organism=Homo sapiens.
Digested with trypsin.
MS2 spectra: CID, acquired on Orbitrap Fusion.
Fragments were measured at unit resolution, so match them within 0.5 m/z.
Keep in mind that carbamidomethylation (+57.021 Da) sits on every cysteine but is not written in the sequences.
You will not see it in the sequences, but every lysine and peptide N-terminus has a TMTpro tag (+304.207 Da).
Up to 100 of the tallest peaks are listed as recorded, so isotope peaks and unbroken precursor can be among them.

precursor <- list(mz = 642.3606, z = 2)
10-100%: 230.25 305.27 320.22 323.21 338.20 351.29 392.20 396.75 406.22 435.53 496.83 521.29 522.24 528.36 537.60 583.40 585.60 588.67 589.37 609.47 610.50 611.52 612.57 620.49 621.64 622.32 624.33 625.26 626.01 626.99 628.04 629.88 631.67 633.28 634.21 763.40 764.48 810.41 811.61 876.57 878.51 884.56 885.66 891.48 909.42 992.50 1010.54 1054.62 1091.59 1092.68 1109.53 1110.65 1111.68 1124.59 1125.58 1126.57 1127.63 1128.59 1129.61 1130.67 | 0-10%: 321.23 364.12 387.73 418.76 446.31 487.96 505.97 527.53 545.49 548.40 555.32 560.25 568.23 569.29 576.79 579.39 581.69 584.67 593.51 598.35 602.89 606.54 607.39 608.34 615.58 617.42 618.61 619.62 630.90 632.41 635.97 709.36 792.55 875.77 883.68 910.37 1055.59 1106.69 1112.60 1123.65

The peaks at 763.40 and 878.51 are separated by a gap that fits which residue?
The gap equals 115.11 and corresponds to aspartate (D), which has a residue mass of 115.03.

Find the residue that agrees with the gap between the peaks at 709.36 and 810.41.
Observed 101.05, residue mass 101.05, matched to threonine (T).

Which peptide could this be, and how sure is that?
* TDSTTVTVR, 0.99

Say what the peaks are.
- 763.40: y7
- 878.51: y8
- 406.22: b1
- 521.29: b2
- 709.36: b4
- 810.41: b5
- 909.42: b6
- 1010.54: b7
- 1109.53: b8
- 891.48: b6-18
- 992.50: b7-18
- 1091.59: b8-18
- 633.28: precursor-18^2
- 634.21: precursor-17^2
- 522.24: b2 isotope
- 764.48: y7 isotope
- 910.37: b6 isotope
- 1092.68: b8-18 isotope

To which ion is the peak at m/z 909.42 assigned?
The signal at m/z 909.42 corresponds to b6, namely the first 6 residues (TDSTTV), charge 1+.